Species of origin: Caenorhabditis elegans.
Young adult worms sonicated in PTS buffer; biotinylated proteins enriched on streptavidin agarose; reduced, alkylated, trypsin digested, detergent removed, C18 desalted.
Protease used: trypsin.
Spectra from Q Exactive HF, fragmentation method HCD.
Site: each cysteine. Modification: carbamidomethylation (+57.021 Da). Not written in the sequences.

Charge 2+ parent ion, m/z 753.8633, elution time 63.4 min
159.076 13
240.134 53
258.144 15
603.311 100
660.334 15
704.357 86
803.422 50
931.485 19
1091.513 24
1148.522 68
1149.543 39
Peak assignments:
y5	603.311
y6	704.357
y7	803.422
y8	931.485
y9	1091.513
y10	1148.522
b2	159.076
b3	258.144
b3-18	240.134
Matches:
1. GTVTGCQVTPTTER: 0.99
Mods: only the fixed ones | Monoisotopic mass: 1505.7144 Da | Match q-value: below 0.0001 | Protein: TIP41-like protein (C02C2.6, P34274) | Location: 143-156 | Measured neutral mass: 1505.712 Da